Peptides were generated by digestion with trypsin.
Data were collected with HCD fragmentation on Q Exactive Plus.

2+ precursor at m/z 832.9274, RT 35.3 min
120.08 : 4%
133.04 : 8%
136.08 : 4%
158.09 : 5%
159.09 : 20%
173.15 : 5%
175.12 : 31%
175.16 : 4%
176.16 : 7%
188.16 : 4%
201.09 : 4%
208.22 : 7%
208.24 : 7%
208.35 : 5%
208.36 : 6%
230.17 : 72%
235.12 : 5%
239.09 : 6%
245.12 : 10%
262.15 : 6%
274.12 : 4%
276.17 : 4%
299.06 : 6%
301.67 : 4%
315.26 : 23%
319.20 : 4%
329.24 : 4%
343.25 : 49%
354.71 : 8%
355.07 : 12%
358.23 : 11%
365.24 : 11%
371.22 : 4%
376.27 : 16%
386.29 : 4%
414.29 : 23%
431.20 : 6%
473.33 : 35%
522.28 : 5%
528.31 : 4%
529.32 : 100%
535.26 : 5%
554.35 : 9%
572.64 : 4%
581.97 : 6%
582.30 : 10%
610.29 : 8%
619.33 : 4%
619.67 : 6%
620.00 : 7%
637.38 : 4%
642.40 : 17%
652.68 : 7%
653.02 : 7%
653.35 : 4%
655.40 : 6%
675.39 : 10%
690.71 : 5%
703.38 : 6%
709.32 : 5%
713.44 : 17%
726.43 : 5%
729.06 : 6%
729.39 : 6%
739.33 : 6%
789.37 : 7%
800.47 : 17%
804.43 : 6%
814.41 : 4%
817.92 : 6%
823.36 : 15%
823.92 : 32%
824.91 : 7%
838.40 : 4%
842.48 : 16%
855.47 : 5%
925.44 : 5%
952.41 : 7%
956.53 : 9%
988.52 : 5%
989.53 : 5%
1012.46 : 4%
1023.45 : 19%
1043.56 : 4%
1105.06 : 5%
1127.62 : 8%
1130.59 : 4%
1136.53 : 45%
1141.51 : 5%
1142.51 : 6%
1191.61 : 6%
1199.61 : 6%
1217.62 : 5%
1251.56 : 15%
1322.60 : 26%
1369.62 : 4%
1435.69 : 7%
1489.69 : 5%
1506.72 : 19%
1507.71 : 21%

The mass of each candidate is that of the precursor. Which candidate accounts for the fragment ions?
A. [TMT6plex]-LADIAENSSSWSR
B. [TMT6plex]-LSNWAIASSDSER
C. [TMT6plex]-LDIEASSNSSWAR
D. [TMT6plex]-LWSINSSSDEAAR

Answer: A

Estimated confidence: secure
Assigned peaks: 158.09 y1-NH3, 159.09 immonium W, 175.12 y1, 201.09 int AE, 230.17 intact tag, 245.12 y2-NH3, 262.15 y2, 274.12 int SW, 315.26 a1, 343.25 b1, 386.29 a2, 414.29 b2, 431.20 y3-NH3, 529.32 b3, 535.26 y4, 642.40 b4, 709.32 y6, 713.44 b5, 823.36 y7, 823.92 prec-H2O(2+), 842.48 b6, 952.41 y8, 956.53 b7, 1023.45 y9, 1043.56 b8, 1130.59 b9, 1136.53 y10, 1199.61 b10-H2O, 1217.62 b10, 1251.56 y11, 1322.60 y12